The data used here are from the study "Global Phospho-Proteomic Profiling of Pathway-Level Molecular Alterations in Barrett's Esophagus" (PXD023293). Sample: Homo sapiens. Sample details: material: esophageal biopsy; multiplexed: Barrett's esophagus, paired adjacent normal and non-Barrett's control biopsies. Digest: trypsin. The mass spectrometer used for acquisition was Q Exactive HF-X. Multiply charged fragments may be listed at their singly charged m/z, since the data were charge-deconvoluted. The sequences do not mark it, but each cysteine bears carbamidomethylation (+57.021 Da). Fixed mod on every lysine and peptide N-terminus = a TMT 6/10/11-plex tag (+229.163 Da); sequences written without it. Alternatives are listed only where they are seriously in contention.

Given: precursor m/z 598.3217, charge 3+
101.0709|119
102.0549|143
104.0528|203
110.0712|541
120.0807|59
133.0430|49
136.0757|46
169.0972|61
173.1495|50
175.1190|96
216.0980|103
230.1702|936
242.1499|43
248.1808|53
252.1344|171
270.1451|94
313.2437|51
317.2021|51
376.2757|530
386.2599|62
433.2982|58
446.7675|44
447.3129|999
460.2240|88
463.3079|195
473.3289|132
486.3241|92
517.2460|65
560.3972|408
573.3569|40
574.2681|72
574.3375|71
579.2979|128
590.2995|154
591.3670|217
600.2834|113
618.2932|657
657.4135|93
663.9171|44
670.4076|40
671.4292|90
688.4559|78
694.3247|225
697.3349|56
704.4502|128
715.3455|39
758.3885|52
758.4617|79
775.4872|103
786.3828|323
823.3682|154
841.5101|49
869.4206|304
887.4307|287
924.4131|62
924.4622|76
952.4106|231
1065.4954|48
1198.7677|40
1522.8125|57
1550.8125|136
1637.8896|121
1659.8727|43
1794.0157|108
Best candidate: DDGTPATMSQIAK [very strong, 99%]
PTMs: only the fixed ones; Theoretical neutral mass: 1791.9442 Da; Matched intensity: 62%; Source protein: Cytochrome c1, heme protein, mitochondrial (CYC1, P08574); Location: 256-268; Organism: Homo sapiens; Specificity: one end was not made by the enzyme
Annotated peaks: Imm-Q at 101.0709, Imm-M at 104.0528, internal PA at 169.0972, internal SQ at 216.0980, intact tag at 230.1702, internal QI at 242.1499, internal TPA-H2O at 252.1344, internal TPA at 270.1451, a_1 at 317.2021, y_1 at 376.2757, y_2 at 447.3129, b_2 at 460.2240, b_3 at 517.2460, y_3 at 560.3972, a_4 at 590.2995, b_4-H2O at 600.2834, b_4 at 618.2932, y_4-NH3 at 671.4292, y_4 at 688.4559, b_5-H2O at 697.3349, b_5 at 715.3455, a_6 at 758.3885, y_5-NH3 at 758.4617, y_5 at 775.4872, b_6 at 786.3828, b_7-H2O at 869.4206, b_7 at 887.4307